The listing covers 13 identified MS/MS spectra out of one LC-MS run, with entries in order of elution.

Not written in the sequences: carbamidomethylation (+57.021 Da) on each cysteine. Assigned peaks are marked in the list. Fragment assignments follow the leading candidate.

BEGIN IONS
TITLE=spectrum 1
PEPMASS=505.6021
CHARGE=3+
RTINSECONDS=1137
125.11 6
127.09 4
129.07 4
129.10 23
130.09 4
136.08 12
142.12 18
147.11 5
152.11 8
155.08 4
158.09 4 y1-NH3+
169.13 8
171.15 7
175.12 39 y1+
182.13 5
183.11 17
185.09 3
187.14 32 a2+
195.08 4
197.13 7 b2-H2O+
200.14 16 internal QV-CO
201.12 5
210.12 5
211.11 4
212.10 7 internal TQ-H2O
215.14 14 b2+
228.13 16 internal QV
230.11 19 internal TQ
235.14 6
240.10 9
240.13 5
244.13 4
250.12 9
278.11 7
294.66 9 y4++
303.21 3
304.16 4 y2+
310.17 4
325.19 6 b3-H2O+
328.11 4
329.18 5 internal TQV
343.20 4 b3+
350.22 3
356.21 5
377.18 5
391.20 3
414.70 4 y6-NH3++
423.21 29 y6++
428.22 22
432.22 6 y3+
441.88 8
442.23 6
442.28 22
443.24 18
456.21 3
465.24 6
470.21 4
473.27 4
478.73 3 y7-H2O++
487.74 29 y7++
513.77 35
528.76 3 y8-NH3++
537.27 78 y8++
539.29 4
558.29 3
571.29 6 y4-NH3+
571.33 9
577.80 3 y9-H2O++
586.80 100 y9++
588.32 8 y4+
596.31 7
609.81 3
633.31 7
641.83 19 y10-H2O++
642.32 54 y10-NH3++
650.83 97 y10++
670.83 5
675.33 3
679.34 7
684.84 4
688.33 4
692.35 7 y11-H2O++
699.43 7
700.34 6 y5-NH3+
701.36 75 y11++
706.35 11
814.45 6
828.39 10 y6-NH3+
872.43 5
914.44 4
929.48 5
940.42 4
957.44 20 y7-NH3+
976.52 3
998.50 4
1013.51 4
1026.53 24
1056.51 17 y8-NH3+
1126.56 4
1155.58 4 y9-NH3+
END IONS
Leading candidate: LTQVVEQERQER
Confidence: high
Mass error: -0.3 ppm
Protein's organism: Homo sapiens

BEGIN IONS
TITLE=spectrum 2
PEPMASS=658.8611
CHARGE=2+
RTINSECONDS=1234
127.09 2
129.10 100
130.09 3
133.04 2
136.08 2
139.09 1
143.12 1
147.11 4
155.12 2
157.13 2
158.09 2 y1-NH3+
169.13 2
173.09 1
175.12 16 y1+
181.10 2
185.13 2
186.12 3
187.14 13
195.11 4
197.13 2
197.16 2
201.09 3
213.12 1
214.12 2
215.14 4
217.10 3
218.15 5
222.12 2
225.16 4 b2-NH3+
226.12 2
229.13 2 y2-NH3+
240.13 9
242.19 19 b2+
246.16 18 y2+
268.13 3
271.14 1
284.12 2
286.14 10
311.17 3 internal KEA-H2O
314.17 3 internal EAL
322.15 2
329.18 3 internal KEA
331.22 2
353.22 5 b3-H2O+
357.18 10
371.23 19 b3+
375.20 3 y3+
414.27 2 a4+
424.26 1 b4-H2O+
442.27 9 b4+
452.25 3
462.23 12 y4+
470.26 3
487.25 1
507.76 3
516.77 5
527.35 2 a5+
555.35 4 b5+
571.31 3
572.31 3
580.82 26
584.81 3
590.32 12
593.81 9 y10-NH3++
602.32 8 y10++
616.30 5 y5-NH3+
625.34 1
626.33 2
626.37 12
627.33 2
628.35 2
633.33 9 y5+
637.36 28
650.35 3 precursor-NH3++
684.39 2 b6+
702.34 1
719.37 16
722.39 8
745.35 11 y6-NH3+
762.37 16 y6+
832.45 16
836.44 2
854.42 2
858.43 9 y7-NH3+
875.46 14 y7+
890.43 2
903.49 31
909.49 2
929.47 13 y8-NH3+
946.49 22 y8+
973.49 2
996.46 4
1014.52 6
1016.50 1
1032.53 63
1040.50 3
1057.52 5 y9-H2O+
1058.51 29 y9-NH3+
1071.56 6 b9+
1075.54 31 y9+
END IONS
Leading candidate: LKEALEK[Carbamyl]SEAR
Confidence: high
Mass error: -1.5 ppm
Protein's organism: Homo sapiens

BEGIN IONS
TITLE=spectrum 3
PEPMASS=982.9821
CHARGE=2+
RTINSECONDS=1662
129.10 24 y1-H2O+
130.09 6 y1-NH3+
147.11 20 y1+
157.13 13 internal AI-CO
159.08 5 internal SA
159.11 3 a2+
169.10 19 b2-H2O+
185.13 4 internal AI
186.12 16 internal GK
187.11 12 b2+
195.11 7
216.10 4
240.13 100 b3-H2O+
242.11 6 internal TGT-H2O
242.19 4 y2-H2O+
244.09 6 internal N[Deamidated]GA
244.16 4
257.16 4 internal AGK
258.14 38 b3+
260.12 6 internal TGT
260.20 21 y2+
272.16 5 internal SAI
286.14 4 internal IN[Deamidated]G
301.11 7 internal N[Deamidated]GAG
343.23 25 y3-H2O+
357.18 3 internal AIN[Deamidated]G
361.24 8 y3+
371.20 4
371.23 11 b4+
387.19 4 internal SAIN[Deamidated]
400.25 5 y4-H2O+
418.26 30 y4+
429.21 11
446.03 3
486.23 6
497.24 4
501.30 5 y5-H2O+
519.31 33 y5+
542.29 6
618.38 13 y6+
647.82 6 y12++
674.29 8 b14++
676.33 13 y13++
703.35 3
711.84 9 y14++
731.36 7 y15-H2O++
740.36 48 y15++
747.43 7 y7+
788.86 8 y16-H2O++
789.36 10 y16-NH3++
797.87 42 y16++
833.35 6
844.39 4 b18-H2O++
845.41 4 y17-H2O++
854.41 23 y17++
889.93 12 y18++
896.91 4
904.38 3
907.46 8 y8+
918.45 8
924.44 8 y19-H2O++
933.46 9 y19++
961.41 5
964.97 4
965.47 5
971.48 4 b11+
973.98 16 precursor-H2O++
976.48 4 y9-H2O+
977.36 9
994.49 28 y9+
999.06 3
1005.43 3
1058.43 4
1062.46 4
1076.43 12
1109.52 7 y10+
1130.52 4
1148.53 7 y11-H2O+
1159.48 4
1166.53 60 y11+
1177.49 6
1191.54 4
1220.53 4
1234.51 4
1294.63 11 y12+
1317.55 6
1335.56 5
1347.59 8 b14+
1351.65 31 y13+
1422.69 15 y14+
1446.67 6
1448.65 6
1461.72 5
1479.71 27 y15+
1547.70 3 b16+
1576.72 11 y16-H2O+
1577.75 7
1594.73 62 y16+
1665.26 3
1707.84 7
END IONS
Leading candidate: VSAIN[Deamidated]GAGKGDSCEVTGTIK
Confidence: high
Mass error: -1.2 ppm
Protein's organism: Homo sapiens

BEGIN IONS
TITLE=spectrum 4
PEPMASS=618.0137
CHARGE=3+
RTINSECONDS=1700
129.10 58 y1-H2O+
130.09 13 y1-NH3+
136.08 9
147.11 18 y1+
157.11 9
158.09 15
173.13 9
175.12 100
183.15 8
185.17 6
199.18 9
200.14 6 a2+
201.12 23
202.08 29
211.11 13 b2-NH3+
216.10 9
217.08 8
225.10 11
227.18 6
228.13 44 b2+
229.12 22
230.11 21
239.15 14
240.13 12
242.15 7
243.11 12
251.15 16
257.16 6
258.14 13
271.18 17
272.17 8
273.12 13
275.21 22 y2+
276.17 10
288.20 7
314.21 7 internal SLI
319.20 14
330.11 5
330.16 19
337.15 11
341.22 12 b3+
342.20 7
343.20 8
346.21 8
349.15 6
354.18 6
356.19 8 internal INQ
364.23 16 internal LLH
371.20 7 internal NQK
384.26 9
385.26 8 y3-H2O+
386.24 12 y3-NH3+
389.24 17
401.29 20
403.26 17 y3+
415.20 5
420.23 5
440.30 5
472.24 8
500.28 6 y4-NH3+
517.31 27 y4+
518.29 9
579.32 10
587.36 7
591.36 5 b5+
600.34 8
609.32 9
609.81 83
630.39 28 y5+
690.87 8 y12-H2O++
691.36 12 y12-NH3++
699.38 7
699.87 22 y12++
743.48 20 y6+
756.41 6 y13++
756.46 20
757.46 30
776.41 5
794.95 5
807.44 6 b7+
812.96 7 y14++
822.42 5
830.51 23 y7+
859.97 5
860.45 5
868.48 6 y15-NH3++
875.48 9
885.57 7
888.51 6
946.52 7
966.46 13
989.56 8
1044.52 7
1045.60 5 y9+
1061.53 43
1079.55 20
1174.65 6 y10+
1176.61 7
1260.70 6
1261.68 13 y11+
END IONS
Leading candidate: VQLLHSQ[Deamidated]NTSLINQKK
Confidence: fairly high
Mass error: -1.2 ppm

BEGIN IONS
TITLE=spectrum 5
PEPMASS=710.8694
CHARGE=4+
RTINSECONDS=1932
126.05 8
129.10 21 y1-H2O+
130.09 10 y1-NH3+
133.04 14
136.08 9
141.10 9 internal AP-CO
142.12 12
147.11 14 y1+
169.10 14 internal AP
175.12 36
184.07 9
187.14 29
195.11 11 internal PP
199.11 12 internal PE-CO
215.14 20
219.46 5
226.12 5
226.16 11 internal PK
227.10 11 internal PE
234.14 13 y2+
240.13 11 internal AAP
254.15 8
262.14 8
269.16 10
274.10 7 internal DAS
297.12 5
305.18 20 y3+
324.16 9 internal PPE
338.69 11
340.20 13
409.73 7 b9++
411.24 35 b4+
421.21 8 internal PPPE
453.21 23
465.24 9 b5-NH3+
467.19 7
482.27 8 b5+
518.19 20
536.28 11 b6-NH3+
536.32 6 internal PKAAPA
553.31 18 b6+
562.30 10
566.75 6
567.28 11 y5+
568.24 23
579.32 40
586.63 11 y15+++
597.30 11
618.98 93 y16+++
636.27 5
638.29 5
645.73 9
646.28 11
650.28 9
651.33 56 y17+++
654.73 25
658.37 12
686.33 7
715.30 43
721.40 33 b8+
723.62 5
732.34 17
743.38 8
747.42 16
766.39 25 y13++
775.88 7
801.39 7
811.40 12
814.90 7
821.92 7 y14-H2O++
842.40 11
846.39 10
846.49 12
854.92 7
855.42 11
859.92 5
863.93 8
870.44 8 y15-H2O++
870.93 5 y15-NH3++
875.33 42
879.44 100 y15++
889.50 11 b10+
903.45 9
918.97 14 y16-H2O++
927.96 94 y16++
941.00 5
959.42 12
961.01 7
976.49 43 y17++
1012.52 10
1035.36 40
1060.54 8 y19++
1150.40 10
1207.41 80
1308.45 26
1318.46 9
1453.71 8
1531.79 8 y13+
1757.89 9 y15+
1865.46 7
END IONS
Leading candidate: [Carbamyl]-AAPKAAPAPAPPPEPERPKEVEFDASK
Confidence: high
Mass error: -0.7 ppm
Protein's organism: Homo sapiens

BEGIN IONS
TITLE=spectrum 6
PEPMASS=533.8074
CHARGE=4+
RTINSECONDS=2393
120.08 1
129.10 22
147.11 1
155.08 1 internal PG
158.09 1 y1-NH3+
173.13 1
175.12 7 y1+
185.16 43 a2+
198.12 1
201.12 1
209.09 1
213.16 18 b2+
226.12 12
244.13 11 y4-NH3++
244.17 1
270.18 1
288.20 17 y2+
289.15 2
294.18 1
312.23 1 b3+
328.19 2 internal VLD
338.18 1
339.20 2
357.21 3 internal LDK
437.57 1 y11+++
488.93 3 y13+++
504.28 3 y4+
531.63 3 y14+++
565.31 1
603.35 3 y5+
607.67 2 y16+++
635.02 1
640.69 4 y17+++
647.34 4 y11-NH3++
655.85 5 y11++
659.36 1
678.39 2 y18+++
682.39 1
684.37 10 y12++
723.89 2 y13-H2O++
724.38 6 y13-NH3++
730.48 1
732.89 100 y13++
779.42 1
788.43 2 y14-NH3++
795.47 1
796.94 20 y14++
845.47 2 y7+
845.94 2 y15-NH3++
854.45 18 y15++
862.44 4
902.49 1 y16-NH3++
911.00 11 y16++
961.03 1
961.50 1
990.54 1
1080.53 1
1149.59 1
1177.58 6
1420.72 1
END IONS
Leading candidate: VLVLDKPGPPRDLEVSEIR
Confidence: high
Mass error: +0.2 ppm
Protein's organism: Homo sapiens

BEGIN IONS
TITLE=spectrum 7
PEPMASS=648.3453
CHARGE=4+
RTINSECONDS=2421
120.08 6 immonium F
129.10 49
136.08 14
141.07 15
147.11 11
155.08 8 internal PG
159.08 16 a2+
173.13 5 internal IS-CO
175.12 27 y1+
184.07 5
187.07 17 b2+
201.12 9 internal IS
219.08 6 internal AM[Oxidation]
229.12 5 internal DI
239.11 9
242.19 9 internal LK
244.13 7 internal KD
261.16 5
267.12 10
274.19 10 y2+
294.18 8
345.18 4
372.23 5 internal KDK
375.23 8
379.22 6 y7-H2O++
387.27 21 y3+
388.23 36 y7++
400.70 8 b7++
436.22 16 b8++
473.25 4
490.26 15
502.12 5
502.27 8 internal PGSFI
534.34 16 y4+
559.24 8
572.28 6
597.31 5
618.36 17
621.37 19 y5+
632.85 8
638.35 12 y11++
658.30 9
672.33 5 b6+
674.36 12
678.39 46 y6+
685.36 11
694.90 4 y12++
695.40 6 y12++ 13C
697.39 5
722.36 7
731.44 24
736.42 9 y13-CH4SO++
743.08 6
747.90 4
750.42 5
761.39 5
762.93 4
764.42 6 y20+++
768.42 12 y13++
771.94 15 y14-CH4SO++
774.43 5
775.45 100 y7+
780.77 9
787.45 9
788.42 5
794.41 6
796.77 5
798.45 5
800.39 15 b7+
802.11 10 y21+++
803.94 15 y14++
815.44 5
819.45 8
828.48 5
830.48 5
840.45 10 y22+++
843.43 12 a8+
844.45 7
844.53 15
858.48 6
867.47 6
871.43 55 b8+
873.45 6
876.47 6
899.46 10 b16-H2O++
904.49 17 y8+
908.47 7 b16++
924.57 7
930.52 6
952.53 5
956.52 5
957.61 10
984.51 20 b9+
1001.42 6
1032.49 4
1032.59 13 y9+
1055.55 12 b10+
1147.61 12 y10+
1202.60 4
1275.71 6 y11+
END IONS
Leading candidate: ADISREQAIAM[Oxidation]LKDKEPGSFIVR
Confidence: high
Mass error: -2.5 ppm
Protein's organism: Homo sapiens

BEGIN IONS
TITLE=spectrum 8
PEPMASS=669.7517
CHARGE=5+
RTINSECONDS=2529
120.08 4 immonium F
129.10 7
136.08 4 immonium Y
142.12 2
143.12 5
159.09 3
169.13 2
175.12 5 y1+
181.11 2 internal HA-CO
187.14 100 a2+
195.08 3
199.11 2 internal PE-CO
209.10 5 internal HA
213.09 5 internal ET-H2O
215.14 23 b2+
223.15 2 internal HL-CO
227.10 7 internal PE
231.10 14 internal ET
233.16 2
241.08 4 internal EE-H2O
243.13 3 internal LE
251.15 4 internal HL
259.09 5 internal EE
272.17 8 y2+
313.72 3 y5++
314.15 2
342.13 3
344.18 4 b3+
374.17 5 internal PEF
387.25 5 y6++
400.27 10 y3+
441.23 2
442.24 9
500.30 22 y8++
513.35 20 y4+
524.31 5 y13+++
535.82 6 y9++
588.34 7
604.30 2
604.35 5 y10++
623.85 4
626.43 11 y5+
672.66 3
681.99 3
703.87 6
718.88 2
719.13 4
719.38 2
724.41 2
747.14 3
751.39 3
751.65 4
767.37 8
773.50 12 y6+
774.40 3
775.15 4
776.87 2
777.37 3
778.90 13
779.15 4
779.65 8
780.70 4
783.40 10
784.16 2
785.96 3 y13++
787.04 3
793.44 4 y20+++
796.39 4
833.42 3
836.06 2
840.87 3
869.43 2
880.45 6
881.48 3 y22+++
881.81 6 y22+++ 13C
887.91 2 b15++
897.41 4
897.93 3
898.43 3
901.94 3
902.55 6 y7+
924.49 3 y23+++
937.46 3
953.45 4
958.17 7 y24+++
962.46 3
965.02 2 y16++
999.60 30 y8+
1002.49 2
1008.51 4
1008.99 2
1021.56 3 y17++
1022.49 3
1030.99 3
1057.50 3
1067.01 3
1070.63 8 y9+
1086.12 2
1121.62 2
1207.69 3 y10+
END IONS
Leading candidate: TLEETETYHAKLNEDHLLHAPEFIIKPR
Confidence: high
Mass error: +0.6 ppm
Protein's organism: Homo sapiens

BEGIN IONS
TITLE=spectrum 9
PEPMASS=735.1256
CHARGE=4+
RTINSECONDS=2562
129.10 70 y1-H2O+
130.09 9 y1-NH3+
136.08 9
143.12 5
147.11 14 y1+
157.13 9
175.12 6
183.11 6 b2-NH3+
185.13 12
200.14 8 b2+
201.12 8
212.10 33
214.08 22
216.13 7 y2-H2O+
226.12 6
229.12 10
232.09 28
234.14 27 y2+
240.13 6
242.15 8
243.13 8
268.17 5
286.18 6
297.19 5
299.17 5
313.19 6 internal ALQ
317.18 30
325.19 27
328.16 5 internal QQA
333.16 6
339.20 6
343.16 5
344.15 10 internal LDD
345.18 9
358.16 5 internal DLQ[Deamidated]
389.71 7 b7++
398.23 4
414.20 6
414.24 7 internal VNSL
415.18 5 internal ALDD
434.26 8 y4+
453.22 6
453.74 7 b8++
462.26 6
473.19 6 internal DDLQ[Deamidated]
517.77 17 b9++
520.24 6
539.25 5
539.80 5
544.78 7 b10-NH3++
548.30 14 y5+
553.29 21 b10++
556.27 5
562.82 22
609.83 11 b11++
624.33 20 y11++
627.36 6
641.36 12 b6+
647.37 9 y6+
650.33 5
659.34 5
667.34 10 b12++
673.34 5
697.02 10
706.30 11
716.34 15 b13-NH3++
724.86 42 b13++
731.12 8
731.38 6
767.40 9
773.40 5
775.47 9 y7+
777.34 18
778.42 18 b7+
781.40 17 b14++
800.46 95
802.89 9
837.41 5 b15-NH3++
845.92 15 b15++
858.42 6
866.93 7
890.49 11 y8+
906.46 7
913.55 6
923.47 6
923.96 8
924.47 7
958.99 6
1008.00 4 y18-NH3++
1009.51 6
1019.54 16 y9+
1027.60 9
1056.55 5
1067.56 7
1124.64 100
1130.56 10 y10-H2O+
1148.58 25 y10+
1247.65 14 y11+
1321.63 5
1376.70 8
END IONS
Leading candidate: KALQEAHQQALDDLQ[Deamidated]VEEDKVNSLSK
Confidence: high
Mass error: +0.2 ppm
Protein's organism: Homo sapiens

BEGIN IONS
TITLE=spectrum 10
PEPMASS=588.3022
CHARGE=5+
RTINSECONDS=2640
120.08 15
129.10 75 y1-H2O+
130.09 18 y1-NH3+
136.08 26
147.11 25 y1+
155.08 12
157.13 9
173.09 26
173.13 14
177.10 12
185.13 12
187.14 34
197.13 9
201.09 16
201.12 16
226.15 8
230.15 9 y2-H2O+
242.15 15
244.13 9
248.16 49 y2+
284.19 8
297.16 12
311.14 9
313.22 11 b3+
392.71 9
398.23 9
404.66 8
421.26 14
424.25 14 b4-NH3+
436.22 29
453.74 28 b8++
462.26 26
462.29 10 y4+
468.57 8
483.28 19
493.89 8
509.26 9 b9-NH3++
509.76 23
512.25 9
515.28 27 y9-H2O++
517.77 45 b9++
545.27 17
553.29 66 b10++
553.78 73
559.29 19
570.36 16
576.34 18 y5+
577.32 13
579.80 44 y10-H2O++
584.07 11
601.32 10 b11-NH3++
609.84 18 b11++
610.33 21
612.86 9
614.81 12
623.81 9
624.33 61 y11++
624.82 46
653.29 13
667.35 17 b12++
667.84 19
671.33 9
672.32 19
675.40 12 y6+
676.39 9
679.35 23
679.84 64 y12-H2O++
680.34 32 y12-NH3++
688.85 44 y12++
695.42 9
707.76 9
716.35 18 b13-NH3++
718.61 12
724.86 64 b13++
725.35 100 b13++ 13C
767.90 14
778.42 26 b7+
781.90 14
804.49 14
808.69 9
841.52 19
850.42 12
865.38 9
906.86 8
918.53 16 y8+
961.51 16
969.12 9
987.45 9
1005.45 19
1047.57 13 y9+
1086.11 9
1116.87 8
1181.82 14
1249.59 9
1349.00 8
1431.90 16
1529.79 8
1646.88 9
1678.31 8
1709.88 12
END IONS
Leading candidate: KALQEAHQQALDDLQ[Deamidated]AEEDKVNTLTK
Confidence: fairly high
Mass error: +0.6 ppm
Protein's organism: Homo sapiens

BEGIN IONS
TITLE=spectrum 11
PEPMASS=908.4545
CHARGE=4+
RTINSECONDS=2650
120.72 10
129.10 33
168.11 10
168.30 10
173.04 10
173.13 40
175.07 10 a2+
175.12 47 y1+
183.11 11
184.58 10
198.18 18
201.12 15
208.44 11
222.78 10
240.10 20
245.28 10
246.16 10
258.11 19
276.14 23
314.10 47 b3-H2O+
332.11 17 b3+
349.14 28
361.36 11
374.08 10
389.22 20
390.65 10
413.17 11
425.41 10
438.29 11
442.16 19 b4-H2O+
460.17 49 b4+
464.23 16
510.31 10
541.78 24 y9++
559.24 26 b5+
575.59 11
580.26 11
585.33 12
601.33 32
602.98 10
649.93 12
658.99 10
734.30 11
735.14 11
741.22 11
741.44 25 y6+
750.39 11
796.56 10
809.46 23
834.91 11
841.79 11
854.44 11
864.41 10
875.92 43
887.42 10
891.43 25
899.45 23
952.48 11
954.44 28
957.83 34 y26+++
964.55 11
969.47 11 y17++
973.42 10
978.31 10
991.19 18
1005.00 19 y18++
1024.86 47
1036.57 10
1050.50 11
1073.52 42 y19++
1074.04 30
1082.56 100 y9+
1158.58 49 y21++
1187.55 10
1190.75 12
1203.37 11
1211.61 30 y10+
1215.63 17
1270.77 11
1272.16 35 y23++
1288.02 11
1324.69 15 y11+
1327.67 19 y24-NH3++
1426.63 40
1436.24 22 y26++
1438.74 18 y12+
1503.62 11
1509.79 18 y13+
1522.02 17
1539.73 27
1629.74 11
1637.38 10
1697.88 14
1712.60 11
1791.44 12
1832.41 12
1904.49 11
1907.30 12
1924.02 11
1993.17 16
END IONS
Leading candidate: DSEQVTVSLQNLGIHAGAYHANLEPEDKTTVHR with an M+1 precursor
Confidence: fairly high
Protein's organism: Homo sapiens

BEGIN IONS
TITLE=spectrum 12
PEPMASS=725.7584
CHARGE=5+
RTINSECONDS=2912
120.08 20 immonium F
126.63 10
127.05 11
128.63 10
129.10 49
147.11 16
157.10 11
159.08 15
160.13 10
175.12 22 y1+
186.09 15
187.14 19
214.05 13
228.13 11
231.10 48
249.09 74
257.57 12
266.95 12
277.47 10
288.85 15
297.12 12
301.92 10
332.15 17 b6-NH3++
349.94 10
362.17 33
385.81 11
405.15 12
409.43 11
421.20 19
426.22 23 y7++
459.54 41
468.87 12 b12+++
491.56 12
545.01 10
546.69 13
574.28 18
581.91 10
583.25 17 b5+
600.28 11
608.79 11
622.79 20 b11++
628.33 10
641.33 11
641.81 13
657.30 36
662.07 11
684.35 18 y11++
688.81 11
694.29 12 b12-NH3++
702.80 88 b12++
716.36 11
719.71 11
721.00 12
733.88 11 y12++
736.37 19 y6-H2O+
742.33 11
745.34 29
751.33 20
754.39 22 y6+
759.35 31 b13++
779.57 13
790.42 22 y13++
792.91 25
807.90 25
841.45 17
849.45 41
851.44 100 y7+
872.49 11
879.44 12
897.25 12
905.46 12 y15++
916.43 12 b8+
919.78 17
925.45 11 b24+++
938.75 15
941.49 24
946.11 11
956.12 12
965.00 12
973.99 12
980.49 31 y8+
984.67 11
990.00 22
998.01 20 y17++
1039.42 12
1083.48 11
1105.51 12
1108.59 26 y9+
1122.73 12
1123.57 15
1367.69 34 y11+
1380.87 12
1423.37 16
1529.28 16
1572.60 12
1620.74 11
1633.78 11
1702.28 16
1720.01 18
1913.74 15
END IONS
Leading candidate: KDDSHPVHVDNCILNAETLVCVKEPPAYTFR
Confidence: high
Mass error: +1.5 ppm
Protein's organism: Homo sapiens

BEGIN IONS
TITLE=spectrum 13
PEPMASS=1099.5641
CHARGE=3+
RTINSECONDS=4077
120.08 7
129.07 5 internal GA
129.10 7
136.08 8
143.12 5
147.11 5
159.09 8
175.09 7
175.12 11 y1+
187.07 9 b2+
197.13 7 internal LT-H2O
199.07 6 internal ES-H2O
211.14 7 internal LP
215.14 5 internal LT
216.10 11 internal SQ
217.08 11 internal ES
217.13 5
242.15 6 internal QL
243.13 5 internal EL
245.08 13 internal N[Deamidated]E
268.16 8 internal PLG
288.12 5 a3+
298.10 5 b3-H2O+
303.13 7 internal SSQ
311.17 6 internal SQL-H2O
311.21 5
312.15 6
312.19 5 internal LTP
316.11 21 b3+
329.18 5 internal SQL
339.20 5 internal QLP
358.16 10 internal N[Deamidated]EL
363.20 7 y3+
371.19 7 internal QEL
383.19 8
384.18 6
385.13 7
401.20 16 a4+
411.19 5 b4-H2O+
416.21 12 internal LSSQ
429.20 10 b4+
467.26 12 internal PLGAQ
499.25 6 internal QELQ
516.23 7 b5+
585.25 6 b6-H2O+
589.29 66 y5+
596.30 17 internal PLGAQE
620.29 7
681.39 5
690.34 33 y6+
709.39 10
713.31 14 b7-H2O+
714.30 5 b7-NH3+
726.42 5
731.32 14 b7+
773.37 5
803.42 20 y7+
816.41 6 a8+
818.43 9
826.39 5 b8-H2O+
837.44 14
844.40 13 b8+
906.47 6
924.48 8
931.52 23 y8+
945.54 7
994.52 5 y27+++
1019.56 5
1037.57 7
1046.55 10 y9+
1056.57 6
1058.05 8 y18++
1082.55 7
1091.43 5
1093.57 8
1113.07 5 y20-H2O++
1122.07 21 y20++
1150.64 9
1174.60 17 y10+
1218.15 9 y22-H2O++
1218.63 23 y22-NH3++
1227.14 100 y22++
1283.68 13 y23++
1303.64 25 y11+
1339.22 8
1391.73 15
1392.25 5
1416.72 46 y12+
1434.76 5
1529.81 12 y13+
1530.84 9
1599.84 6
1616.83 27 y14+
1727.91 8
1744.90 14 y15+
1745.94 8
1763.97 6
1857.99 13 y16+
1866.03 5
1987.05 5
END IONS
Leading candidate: AN[Deamidated]ELSSQLPLGAQELQSILEQDKLTPESTR
Confidence: high
Mass error: -2.4 ppm
Protein's organism: Homo sapiens

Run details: The analysed material came from Homo sapiens. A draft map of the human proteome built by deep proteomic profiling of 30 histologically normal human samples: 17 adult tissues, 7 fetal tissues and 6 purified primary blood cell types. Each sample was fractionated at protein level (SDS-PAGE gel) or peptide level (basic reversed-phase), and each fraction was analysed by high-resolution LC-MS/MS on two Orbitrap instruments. Sample details: clinical group: histologically normal; time: fetal; material: heart; extract: basic reversed-phase peptide fractionation; method: basic reversed-phase fractionation, LTQ Orbitrap Elite; fraction: 10. The digestion used trypsin. How were the ions fragmented? By HCD.